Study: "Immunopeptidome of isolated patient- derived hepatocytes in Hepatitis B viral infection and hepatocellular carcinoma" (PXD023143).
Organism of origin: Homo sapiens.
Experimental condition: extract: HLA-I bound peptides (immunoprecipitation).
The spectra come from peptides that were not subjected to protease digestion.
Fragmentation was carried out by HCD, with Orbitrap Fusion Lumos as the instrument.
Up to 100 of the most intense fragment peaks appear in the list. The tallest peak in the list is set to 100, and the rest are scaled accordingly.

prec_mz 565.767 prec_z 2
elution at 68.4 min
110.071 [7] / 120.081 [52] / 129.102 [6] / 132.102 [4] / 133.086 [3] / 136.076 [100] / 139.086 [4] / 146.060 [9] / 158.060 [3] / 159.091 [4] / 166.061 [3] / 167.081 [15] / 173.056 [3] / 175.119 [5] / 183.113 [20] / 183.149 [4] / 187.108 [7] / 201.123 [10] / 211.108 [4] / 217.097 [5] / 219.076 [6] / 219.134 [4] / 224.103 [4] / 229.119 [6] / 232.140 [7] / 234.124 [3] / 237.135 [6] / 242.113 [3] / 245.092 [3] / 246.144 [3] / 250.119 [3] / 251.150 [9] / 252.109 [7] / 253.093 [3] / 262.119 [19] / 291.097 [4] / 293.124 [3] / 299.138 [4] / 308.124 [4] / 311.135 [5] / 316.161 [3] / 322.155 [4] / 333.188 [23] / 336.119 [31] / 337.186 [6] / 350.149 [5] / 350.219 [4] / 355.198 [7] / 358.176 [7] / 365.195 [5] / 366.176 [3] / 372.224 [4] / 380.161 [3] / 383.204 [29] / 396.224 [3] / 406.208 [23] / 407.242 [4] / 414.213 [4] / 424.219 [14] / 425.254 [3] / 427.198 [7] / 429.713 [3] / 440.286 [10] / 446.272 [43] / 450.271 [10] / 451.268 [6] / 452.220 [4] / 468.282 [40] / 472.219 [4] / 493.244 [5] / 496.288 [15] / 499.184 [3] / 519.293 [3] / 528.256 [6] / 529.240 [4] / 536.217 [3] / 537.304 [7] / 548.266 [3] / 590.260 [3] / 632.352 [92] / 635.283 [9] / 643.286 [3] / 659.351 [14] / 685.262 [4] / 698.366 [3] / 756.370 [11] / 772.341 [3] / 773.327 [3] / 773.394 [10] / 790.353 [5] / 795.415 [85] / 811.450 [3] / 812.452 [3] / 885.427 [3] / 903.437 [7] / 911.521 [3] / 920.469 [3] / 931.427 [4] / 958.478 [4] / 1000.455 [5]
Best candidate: DGYYWITGR, 99%
Modified residues: none | Molecular formula: C53H71N13O15 | Calculated mass: 1129.5193 Da | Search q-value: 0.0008 | Species: Homo sapiens | Measured neutral mass: 1129.519 Da | Residues whose order the peaks leave open: D1-G2
Annotation: 136.08 (immonium Y) | 632.35 (y5) | 795.42 (y6) | 446.27 (y4) | 336.12 (b3) | 333.19 (y3) | 232.14 (y2) | 350.15 (YW internal) | 175.12 (y1) | 958.48 (y7) | 308.12 (a3) | 159.09 (immonium W) | 685.26 (b5) | 322.16 (YW-CO internal) | 316.16 (y3-NH3) | 499.18 (b4) | 173.06 (b2)